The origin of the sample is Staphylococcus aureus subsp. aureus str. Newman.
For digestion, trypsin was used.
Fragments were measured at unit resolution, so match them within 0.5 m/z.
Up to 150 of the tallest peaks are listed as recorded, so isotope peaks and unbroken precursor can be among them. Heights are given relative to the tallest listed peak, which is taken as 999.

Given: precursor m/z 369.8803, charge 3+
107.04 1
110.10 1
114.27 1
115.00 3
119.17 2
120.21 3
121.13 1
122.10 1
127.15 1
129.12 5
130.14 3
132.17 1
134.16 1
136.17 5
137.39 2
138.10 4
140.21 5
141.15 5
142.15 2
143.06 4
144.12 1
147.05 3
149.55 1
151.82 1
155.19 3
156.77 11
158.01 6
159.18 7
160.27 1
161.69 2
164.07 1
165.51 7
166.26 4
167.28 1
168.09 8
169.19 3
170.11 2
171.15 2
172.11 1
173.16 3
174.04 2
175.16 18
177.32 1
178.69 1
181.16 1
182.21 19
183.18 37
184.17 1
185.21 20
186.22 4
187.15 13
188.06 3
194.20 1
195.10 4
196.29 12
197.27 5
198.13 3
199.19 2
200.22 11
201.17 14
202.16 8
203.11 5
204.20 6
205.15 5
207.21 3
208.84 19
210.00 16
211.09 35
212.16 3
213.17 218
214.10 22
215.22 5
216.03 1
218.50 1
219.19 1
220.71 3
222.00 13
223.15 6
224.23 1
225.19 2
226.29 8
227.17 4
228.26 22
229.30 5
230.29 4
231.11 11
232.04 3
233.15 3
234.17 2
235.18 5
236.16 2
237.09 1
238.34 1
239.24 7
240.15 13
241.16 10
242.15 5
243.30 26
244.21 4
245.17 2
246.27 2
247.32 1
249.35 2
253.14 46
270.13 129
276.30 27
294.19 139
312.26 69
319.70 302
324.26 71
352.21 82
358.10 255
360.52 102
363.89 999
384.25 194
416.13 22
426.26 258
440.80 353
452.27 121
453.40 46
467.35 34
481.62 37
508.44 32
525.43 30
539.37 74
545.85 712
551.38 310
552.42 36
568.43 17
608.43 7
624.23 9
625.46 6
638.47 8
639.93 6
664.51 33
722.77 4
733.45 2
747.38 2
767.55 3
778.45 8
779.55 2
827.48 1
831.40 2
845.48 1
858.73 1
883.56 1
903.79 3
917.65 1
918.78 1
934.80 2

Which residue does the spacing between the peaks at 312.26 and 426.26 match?
Peak-to-peak difference 114.00; matches asparagine (N), residue mass 114.04.

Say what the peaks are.
312.26 y2 +HR, 426.26 y3 +N, 539.37 y4 +I, 270.13 y4++, 319.70 y5++ +V, 384.25 y6++ +E, 440.80 y7++ +L, 228.26 b2 +QV, 467.35 b8++, 211.09 b2-NH3, 324.26 b3-NH3, 452.27 b4-H2O, 551.38 b5-H2O, 276.30 b5-H2O++, 664.51 b6-H2O, 294.19 y2-H2O or y7+++, 363.89 parent-H2O+++, 453.40 b4-H2O 13C, 552.42 b5-H2O 13C

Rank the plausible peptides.
1. QVLEVINHR, 0.99

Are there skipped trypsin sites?
No missed sites.